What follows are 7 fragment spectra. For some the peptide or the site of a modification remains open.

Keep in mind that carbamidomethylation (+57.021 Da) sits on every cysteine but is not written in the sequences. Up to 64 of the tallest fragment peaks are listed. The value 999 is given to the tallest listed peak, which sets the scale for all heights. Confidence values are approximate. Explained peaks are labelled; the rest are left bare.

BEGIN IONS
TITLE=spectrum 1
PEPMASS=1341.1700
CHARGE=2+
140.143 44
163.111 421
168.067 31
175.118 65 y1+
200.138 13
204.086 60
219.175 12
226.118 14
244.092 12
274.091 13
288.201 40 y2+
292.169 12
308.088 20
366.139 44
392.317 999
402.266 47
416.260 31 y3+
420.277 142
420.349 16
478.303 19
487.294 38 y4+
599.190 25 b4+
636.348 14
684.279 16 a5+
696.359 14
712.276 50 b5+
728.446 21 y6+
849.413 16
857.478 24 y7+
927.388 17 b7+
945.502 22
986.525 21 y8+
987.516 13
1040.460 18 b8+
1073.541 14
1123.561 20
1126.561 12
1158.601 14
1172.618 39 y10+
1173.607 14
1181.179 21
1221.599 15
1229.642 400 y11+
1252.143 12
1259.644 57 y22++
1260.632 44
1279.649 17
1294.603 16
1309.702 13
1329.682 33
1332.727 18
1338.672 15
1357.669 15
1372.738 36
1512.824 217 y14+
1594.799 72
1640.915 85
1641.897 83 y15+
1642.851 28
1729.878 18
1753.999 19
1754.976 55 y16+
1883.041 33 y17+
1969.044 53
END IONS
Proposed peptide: YCM(ox)QLSQIQ(deam)GLIGSVEEQLAQLR
Probability correct: 75%
Alternatives: YCM(ox)QLSQIQGLIGSVEEQLAQLR with an M+1 precursor (confidence 15%)
The extra dalton could be deamidation or an isotope peak.

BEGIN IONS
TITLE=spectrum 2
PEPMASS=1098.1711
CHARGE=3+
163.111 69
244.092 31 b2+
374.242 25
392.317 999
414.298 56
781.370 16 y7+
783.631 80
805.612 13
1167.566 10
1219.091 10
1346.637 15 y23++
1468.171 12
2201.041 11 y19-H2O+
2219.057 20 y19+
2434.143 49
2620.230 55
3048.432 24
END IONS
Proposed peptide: DQLDEAWTDERFPFQ(deam)ASVEFVFSSSPEK
Probability correct: 35%
Alternatives: DQLDEAWTDERFPFQASVEFVFSSSPEK with an M+1 precursor (confidence 15%); other (confidence 50%)
The extra dalton could be deamidation or an isotope peak.

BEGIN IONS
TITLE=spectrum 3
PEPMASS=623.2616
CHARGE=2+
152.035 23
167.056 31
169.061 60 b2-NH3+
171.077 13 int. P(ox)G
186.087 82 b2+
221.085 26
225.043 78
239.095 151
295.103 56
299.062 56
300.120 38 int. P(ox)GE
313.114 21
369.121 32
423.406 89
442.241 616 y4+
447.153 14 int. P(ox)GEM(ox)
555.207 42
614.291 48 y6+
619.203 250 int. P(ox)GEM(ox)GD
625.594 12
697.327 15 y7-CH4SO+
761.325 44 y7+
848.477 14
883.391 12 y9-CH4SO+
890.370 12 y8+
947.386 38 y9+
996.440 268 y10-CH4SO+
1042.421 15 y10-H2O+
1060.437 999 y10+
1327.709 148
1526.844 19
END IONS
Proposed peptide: GQP(ox)GEM(ox)GDP(ox)GPR
Probability correct: 70%
Alternatives: other (confidence 30%)

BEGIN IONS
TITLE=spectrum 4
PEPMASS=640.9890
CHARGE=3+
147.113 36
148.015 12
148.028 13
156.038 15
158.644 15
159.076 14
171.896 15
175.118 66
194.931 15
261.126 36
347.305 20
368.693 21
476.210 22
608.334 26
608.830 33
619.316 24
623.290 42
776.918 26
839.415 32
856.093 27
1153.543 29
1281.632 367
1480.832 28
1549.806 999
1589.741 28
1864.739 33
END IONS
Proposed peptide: unknown

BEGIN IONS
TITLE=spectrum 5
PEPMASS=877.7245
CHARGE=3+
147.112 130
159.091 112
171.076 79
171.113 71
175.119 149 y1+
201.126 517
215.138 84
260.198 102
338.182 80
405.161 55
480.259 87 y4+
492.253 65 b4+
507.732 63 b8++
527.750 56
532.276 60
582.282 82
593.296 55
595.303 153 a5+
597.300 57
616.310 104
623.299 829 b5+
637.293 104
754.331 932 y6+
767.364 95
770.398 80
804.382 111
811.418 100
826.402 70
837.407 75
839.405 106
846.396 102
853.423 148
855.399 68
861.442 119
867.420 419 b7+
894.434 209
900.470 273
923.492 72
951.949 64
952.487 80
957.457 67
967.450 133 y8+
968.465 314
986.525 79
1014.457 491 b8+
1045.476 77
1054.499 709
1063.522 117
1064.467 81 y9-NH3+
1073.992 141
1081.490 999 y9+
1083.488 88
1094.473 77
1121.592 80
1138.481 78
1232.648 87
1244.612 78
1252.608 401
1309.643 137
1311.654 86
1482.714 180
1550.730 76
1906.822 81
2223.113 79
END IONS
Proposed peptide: RFSTMPFM(ox)FCNINNVCNFASR with an M+2 precursor
Probability correct: 90%
Alternatives: nothing close

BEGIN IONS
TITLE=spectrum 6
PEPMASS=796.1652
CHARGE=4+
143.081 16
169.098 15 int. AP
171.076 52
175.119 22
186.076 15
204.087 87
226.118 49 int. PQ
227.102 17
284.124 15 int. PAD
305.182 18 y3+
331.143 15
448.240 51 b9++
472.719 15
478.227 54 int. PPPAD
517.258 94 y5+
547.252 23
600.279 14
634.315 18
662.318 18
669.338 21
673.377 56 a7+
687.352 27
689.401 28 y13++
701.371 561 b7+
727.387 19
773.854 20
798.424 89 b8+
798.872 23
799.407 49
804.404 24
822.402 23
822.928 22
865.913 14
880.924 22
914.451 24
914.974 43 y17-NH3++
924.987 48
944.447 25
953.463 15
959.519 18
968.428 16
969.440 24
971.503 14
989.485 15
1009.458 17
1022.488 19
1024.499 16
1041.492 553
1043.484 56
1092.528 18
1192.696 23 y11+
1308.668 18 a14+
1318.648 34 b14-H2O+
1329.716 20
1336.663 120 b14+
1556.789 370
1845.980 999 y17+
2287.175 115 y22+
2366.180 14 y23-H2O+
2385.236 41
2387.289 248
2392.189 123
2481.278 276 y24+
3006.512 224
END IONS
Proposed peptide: TARPFGAPPPADSAPQQN(deam)GQPLRPLVPDASK
Probability correct: 80%
Alternatives: other (confidence 20%)

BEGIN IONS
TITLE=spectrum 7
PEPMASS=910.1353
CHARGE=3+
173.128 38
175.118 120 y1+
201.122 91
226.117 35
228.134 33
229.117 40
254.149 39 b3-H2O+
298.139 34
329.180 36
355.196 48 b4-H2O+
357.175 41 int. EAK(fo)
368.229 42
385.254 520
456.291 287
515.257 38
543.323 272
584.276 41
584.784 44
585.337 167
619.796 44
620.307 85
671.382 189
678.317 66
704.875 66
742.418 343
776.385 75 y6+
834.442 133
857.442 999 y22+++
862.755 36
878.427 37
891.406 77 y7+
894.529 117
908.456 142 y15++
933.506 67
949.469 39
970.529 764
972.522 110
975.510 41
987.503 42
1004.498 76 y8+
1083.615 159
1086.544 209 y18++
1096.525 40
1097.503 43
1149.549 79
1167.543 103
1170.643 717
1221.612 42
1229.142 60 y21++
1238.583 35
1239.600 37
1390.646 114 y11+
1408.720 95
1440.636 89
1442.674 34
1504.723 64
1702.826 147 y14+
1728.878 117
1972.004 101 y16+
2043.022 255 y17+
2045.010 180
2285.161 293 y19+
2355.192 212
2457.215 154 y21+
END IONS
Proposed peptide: ASITALEAK(fo)IAQLEEQLDNETKER
Probability correct: 90%
Alternatives: nothing close

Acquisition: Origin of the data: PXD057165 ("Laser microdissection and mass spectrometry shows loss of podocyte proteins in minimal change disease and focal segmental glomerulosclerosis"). Origin (species): Homo sapiens. Observational proteomic study comparing podocyte proteins in laser-microdissected glomeruli from kidney biopsies of adults with minimal change disease and primary focal segmental glomerulosclerosis against membranous nephropathy (proteinuric control) and time-zero kidney transplant biopsies (nonproteinuric control). Each case was processed and analysed separately by label-free LC-MS/MS. Proteins were subjected to digestion with trypsin. Which instrument? Q Exactive.